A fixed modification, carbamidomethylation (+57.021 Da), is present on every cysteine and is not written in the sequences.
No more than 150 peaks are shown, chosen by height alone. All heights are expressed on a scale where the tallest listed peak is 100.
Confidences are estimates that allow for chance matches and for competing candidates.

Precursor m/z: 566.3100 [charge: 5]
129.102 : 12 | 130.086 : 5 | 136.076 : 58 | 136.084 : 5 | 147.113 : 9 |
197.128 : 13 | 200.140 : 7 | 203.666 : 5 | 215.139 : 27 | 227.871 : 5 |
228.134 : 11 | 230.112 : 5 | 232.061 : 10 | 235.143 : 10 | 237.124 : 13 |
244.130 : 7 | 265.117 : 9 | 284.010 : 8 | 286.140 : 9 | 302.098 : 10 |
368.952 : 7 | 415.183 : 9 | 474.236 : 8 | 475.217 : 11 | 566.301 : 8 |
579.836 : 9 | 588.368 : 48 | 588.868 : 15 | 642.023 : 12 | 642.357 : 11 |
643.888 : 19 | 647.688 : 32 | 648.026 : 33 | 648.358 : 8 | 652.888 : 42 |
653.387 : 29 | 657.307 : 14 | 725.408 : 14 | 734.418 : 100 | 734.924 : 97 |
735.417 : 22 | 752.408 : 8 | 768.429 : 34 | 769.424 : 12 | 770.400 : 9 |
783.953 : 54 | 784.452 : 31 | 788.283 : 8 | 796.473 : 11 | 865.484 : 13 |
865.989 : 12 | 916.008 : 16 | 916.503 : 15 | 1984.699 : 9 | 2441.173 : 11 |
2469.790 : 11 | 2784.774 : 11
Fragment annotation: 129.10: y1-H2O | 130.09: y1-NH3 | 136.08: imm(Y) | 147.11: y1 | 200.14: internal AK | 215.14: a2 | 228.13: internal VQ | 230.11: internal QT | 237.12: internal TY-CO | 265.12: internal TY | 286.14: internal IGD | 302.10: internal GDE | 415.18: internal IGDE | 588.37: y10^2 | 588.87: y10^2 isotope | 643.89: y11-H2O^2 | 652.89: y11^2 | 653.39: y11^2 isotope | 657.31: b6 | 725.41: y12-H2O^2 | 734.42: y12^2 | 734.92: y12^2 isotope | 783.95: y13^2 | 784.45: y13^2 isotope | 865.48: y14^2 | 865.99: y14^2 isotope | 916.01: y15^2 | 916.50: y15^2 isotope
ID: EIIGDELVQTYVYEGVEAKRIFKK (confidence 90%)
Modifications: none
Elemental formula: C130H207N31O39
Monoisotopic mass: 2826.5167 Da
Mass error: -1.1 ppm
Intensity explained: 67%
Backbone bonds with an ion: 8 of 23
Protein match: Fatty acid-binding protein, intestinal (FABP2, P12104)
Position in protein: 108-131

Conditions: The analysed material came from Homo sapiens. The enzyme used for digestion was trypsin. Method used for fragmentation: HCD.